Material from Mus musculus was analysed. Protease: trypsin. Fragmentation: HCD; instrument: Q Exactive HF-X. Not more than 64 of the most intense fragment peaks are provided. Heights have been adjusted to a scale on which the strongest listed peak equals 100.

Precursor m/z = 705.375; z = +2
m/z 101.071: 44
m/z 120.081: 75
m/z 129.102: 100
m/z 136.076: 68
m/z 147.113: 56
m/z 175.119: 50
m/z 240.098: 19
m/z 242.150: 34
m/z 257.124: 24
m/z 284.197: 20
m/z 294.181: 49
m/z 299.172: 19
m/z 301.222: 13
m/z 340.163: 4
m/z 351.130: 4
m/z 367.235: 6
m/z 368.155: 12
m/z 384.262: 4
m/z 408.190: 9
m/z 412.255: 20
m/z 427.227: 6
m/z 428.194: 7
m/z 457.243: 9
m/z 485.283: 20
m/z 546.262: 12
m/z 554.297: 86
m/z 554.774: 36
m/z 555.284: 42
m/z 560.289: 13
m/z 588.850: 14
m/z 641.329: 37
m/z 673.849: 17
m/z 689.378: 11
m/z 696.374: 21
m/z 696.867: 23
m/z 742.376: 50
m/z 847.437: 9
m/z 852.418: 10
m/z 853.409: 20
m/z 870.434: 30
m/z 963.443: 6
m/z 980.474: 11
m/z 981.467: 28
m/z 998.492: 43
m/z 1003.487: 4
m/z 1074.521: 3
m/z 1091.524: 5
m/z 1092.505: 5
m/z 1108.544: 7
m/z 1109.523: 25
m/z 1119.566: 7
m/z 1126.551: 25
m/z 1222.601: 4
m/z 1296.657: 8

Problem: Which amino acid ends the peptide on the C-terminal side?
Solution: Lysine (K).

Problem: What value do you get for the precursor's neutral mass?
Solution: It comes to 1408.735 Da, via (m/z − 1.00728) × 2.

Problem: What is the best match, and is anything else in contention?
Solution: LGIQQQTSPYFK
Match confidence: 99%

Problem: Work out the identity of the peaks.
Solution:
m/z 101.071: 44 Imm-Q
m/z 120.081: 75 Imm-F
m/z 129.102: 100 y1-H2O
m/z 136.076: 68 Imm-Y
m/z 147.113: 56 y1
m/z 175.119: 50 ?
m/z 240.098: 19 ?
m/z 242.150: 34 internal IQ
m/z 257.124: 24 internal QQ
m/z 284.197: 20 b3
m/z 294.181: 49 y2
m/z 299.172: 19 internal GIQ
m/z 301.222: 13 ?
m/z 340.163: 4 ?
m/z 351.130: 4 ?
m/z 367.235: 6 ?
m/z 368.155: 12 ?
m/z 384.262: 4 a4
m/z 408.190: 9 internal PYF
m/z 412.255: 20 b4
m/z 427.227: 6 internal GIQQ
m/z 428.194: 7 ?
m/z 457.243: 9 y3
m/z 485.283: 20 ?
m/z 546.262: 12 ?
m/z 554.297: 86 y4
m/z 554.774: 36 y9-H2O++
m/z 555.284: 42 ?
m/z 560.289: 13 ?
m/z 588.850: 14 ?
m/z 641.329: 37 y5
m/z 673.849: 17 ?
m/z 689.378: 11 ?
m/z 696.374: 21 prec-H2O++
m/z 696.867: 23 prec-NH3++
m/z 742.376: 50 y6
m/z 847.437: 9 ?
m/z 852.418: 10 y7-H2O
m/z 853.409: 20 y7-NH3
m/z 870.434: 30 y7
m/z 963.443: 6 ?
m/z 980.474: 11 y8-H2O
m/z 981.467: 28 y8-NH3
m/z 998.492: 43 y8
m/z 1003.487: 4 ?
m/z 1074.521: 3 ?
m/z 1091.524: 5 ?
m/z 1092.505: 5 ?
m/z 1108.544: 7 y9-H2O
m/z 1109.523: 25 y9-NH3
m/z 1119.566: 7 ?
m/z 1126.551: 25 y9
m/z 1222.601: 4 y10-NH3
m/z 1296.657: 8 y11

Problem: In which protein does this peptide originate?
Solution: Fanconi-associated nuclease 1 (Fan1, Q69ZT1), residues 121 to 132.